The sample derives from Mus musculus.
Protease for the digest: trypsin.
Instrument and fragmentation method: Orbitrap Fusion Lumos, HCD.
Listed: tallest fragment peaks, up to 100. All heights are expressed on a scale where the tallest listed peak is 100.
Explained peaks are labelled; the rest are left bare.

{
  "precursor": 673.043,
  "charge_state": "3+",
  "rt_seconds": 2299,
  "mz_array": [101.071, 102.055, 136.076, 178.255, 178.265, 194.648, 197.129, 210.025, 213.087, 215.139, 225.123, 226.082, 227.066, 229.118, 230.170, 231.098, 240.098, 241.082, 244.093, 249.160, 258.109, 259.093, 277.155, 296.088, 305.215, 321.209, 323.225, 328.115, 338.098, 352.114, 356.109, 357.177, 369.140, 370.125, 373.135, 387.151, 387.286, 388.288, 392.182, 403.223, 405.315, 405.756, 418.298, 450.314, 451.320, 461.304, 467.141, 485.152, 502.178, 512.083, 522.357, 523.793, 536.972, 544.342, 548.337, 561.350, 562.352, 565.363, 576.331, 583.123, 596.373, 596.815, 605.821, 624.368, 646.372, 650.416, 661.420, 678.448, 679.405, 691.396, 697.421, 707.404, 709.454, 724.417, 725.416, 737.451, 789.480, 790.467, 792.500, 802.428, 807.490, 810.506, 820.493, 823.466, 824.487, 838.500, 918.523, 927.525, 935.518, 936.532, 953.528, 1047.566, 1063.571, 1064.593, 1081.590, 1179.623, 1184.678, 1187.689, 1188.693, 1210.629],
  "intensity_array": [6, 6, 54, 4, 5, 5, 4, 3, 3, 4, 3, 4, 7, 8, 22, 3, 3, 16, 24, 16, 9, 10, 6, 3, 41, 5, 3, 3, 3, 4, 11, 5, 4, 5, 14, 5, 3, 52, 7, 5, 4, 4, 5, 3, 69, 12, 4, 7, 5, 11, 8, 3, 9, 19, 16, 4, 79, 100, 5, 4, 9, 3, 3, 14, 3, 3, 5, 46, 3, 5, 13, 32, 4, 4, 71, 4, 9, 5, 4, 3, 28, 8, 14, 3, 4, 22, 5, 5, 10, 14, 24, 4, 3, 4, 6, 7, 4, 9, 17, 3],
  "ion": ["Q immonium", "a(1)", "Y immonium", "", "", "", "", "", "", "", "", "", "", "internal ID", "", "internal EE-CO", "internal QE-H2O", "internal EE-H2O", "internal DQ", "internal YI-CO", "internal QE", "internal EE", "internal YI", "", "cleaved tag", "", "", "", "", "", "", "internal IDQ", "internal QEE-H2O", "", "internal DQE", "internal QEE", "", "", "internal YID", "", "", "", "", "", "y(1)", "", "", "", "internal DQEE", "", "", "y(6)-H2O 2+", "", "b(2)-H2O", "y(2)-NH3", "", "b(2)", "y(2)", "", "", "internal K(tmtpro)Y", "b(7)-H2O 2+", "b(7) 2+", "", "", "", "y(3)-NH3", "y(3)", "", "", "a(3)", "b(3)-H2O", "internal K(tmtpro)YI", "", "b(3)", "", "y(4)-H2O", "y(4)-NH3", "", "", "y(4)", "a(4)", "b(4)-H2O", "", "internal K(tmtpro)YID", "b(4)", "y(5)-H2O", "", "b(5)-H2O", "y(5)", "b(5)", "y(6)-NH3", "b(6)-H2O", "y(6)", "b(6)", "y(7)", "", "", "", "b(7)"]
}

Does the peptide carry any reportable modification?
Yes, it bears a TMTpro tag on K2 and a TMTpro tag on K11.

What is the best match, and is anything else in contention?
EK(tmtpro)YIDQEELNK(tmtpro)
Posterior probability: 0.99

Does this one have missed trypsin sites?
missed=1; after K2.

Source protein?
Heat shock protein HSP 90-alpha (Hsp90aa1, P07901), residues 283 to 293 (shared; other genes: 1).

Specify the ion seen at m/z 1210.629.
The peak at m/z 1210.629 is b(7): the first 7 residues (EKYIDQE), charge 1+.

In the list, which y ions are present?
y1, y2, y3, y4, y5, y6 and y7.